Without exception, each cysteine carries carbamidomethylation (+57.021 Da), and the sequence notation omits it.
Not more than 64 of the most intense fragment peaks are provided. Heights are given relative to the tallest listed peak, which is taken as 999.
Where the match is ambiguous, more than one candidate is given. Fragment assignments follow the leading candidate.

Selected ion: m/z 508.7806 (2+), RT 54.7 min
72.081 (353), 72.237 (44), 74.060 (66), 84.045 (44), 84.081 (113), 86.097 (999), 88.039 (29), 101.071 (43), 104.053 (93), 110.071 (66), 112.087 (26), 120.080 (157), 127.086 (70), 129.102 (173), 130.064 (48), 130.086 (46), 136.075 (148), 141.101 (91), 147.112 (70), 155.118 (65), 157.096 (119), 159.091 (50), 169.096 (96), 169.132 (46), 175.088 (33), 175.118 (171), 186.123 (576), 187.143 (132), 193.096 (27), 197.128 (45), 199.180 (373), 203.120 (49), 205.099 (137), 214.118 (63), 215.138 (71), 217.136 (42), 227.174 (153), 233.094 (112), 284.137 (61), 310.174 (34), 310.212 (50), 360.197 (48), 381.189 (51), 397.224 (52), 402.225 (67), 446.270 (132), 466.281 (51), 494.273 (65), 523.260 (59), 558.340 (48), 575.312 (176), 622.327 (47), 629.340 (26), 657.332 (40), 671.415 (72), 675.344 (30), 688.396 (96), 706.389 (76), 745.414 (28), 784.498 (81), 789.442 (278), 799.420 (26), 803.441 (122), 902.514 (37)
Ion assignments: 86.10 immonium L/I, 186.12 a2, 72.08 immonium V, 129.10 y1-H2O, 136.08 immonium Y, 803.44 y6, 84.08 immonium K-NH3, 706.39 y5, 147.11 y1, 402.23 y6^2+, 494.27 internal PPWL, 214.12 b2, 397.22 internal PWL, 381.19 internal PPW, 159.09 immonium W, 130.09 y1-NH3, 657.33 internal PPWLY, 902.51 y7, 310.17 y2
Peptide candidates:
* NVPPWLYK [firm]
Formula: C51H73N11O11
Explained intensity: 45%
From protein: Uncharacterized protein (NITMOv2_4067, A0A0K2GHQ1)
Location: 10-17
Species: Nitrospira moscoviensis
Looks chimeric with: LLTLEGTLR/2 at m/z 508.31, with 175.12 y1, 227.17 b2, 446.27 y4, 575.31 y5, 688.40 y6, 789.44 y7

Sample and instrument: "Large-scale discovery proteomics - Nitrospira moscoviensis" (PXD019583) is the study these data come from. The material is from Nitrospira moscoviensis. Conditions of this sample: run type: fraction series; strain: M-1; genome: NZ_CP011801.1; material: cells; medium: NOB mineral salts medium with nitrite; setting: membrane bioreactor, steady state; extract: soluble protein fraction, high pH reversed-phase fractionated; fraction: high pH fraction 6. The proteins had been digested by trypsin. Measured on Q Exactive.